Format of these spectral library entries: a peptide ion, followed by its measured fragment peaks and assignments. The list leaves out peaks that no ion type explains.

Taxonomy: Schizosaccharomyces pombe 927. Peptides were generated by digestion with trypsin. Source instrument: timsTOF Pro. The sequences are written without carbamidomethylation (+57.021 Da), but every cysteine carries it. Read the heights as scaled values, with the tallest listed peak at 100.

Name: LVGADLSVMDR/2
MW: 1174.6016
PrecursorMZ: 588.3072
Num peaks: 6
520.253 20 y4
607.286 27 y5
720.371 73 y6
835.405 11 y7
906.433 9 y8
963.461 100 y9
P(correct): 99%

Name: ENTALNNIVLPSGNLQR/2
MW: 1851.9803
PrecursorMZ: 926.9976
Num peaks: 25
327.128 6 b3-H2O
398.165 4 b4-H2O
399.156 4 b4-NH3
416.175 11 b4
511.245 3 b5-H2O
625.291 5 b6-H2O
643.300 5 b6
674.358 3 y6
739.341 3 b7-H2O
740.320 17 b7-NH3
754.372 4 y7-NH3
757.347 13 b7
771.409 100 y7
842.438 3 a8
852.428 8 b8-H2O
853.410 18 b8-NH3
870.436 7 b8
884.492 32 y8
952.469 6 b9-NH3
966.519 4 y9-NH3
969.499 7 b9
983.562 33 y9
1082.599 5 b10
1096.651 6 y10
1324.750 7 y12
P(correct): 99%